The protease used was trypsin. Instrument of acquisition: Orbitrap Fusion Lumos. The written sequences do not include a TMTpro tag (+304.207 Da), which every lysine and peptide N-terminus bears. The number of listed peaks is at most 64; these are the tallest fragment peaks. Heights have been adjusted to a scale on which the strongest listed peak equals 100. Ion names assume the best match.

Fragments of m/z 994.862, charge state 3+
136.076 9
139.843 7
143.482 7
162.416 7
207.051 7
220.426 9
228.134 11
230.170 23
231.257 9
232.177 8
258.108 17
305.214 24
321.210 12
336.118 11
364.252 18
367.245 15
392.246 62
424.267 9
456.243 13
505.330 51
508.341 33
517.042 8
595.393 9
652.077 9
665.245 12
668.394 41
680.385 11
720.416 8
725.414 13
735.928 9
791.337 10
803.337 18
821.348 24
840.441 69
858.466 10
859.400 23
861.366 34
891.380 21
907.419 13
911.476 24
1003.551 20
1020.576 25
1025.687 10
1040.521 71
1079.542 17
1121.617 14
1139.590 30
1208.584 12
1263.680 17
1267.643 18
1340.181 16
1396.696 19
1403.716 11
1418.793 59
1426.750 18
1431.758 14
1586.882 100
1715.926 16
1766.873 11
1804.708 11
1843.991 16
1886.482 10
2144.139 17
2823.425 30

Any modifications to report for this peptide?
Negative.

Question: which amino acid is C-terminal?
Lysine, written K.

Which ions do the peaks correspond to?
136.076 imm. Y | 228.134 VQ internal | 258.108 QE internal | 305.214 cleaved tag | 336.118 YGD internal | 364.252 a1 | 392.246 b1 | 505.330 b2 | 508.341 y2 | 668.394 b3 | 680.385 y4 | 725.414 b4 | 840.441 b5 | 858.466 y14^2+ | 911.476 b6 | 1003.551 y7-NH3 | 1020.576 y7 | 1040.521 b7 | 1121.617 y8 | 1139.590 b8 | 1267.643 b9 | 1396.696 b10 | 1418.793 y11 | 1586.882 y13 | 1715.926 y14 | 1843.991 y15

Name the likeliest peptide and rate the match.
SIYGDAEVQEPAPSLTPSRGDGK (prob. 0.99)